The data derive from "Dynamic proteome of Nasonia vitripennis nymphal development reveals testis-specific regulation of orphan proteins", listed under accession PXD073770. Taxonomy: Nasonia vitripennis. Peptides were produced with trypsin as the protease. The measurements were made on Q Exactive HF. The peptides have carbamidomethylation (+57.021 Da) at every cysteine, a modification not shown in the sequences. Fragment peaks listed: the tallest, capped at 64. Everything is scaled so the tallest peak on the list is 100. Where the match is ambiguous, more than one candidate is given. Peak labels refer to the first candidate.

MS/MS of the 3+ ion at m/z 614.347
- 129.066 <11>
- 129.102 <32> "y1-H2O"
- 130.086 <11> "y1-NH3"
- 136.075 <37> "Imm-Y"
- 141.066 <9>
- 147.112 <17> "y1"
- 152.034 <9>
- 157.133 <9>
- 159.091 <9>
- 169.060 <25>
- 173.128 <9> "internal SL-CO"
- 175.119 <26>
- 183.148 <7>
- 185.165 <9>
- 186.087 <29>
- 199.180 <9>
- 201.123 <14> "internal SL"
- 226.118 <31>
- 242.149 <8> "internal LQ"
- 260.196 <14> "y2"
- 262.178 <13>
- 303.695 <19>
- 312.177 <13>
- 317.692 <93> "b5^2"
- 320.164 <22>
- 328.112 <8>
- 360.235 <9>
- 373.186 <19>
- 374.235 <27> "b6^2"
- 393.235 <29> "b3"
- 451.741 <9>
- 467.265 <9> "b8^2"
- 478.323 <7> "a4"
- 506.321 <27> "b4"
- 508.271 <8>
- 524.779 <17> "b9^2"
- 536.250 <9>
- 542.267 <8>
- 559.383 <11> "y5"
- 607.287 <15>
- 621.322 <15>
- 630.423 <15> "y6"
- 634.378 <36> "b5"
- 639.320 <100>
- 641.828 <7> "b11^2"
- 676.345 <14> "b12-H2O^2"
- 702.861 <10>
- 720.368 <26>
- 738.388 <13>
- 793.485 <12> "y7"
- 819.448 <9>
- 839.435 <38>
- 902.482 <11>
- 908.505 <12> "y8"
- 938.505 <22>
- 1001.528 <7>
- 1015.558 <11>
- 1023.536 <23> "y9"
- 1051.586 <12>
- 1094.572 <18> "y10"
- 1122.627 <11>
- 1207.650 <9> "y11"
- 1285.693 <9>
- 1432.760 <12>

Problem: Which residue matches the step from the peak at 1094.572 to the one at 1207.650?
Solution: Subtraction gives 113.078, which matches the residue mass of leucine or isoleucine (L/I) (113.084).

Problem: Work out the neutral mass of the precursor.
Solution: 1840.019 Da, the result of (m/z minus 1.00728) times 3.

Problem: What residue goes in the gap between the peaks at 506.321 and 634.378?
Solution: The difference is 128.057, which corresponds to glutamine (Q), residue mass 128.059.

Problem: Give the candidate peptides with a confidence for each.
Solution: RVHLQLADDYASLVIK 0.99
Likely also present: GQPQFYALVTVPTEHR, charge 3, m/z 614.99; its peaks: y1 175.119, b2 186.087, y2 312.177, y4 542.267, y5 639.320, y6 738.388, y7 839.435, y8 938.505, y9 1051.586, y10 1122.627, y11 1285.693, y12 1432.760